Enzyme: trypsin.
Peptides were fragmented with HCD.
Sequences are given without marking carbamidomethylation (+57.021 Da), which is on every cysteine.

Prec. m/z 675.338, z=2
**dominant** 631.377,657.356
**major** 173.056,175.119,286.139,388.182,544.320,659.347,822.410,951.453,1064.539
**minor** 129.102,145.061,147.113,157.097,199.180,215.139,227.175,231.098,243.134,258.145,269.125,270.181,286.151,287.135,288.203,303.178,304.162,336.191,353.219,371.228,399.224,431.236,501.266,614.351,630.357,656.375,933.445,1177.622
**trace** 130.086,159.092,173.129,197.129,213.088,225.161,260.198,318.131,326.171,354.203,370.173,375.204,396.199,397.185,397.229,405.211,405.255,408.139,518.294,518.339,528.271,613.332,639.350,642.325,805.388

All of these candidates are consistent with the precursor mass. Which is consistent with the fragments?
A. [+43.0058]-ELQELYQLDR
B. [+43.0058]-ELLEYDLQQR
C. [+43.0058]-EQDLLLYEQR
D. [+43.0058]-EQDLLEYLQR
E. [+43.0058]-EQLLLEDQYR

Answer: B
Matched b and y ions: 5 for A, 13 for B, 4 for C, 4 for D and 3 for E.

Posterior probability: 0.99
Matched peaks:
175.12 → y1
303.18 → y2
431.24 → y3
544.32 → y4
659.35 → y5
822.41 → y6
951.45 → y7
1064.54 → y8
1177.62 → y9
173.06 → b1
286.14 → b2
399.22 → b3
528.27 → b4
286.15 → y2-NH3
642.33 → y5-NH3
805.39 → y6-NH3
933.45 → y7-H2O
145.06 → a1
258.15 → a2
371.23 → a3
199.18 → internal-LL-CO
215.14 → internal-LE-CO
227.18 → internal-LL
243.13 → internal-LE
408.14 → internal-EYD